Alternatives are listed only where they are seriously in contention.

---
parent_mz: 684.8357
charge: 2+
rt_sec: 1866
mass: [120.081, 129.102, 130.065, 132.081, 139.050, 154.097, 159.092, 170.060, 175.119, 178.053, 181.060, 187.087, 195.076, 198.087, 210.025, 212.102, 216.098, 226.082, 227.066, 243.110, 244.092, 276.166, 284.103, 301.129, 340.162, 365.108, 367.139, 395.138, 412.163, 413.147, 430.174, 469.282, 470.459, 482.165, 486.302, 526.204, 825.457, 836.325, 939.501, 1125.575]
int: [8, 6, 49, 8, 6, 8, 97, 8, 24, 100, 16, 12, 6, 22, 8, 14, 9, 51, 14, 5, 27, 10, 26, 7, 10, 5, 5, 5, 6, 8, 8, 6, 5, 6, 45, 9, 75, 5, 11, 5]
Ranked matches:
* QDWNPNQPLTR	0.99
Mods: none
Formula: C59H89N19O19
Calculated mass: 1367.6582 Da
Mass error: -1.0 ppm
Matched intensity: 58%
Cleavages seen: 6 of 10
Observed mass: 1367.657 Da
Stretches of unproven order: Q1-D2, P5-Q7, P8-L9
Matched peaks: 159.092 is imm W, 175.119 is y1, 212.102 is int NP, 216.098 is a2, 226.082 is b2-H2O, 227.066 is b2-NH3, 243.110 is int NQ, 244.092 is b2, 276.166 is y2, 301.129 is int WN, 340.162 is int PNQ, 412.163 is b3-H2O, 413.147 is b3-NH3, 430.174 is b3, 486.302 is y4, 526.204 is b4-H2O, 825.457 is y7, 939.501 is y8, 1125.575 is y9

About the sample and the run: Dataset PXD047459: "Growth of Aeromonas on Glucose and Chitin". The study covers Aeromonas bestiarum and Aeromonas rivuli. Conditions of this sample: strain: DSM 13956; material: culture supernatant (secretome); medium: M9 minimal medium with amorphous chitin 0.5 g/L. The digestion used trypsin. The instrument in this experiment was Q Exactive HF; ions were fragmented by HCD.